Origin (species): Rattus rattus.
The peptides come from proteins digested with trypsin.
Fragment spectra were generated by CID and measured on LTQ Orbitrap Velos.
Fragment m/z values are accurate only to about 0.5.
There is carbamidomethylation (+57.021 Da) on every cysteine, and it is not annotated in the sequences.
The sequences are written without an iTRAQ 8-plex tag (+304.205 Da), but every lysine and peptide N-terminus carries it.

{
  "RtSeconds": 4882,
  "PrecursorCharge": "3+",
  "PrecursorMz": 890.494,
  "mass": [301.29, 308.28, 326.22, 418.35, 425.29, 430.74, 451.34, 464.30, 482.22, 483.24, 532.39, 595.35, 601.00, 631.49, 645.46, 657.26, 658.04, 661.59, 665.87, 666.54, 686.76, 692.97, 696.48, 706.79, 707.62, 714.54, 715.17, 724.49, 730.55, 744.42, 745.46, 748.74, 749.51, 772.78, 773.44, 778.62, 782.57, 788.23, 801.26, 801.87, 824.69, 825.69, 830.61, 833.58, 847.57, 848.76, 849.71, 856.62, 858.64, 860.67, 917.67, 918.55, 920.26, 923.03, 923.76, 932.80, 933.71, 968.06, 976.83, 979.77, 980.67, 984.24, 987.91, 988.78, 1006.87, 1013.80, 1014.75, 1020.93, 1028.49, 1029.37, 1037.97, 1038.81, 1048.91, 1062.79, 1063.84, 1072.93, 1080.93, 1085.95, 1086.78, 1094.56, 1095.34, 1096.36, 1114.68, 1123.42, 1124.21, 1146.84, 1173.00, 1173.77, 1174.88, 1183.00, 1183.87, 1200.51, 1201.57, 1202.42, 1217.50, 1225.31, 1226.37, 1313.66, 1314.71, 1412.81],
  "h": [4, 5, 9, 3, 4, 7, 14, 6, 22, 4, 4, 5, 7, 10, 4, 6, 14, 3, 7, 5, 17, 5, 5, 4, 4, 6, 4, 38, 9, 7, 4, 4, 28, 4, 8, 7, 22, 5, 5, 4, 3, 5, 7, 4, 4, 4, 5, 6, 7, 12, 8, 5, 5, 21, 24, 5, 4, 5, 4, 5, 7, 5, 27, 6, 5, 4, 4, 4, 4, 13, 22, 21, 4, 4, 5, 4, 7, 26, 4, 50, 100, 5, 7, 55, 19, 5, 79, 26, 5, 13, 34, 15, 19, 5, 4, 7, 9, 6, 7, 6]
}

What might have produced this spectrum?
NLVFSDGYIVKETIGVGSY (prob. 99%)

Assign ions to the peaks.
{"326.22": "y3", "425.29": "y4", "482.22": "y5", "595.35": "y6", "696.48": "y7", "532.39": "b2", "631.49": "b3", "778.62": "b4", "980.67": "b6", "1200.51": "b8", "1313.66": "b9", "1412.81": "b10", "923.03": "b11 2+", "987.91": "b12 2+", "1037.97": "b13 2+", "1094.56": "b14 2+", "1123.42": "b15 2+", "1173.00": "b16 2+", "1201.57": "b17 2+", "1029.37": "b13-H2O 2+", "483.24": "y5 M+1"}

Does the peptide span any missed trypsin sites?
1, after K11.

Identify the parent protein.
Ribosomal protein S6 kinase alpha-1 (Rps6ka1, Q63531, Rattus norvegicus), residues 411 to 429.

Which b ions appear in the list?
b2, b3, b4, b6, b8, b9, b10, b11, b12, b13, b14, b15, b16 and b17.

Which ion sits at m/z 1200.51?
It is b8 at m/z 1200.51: the first 8 residues (NLVFSDGY), charge 1+.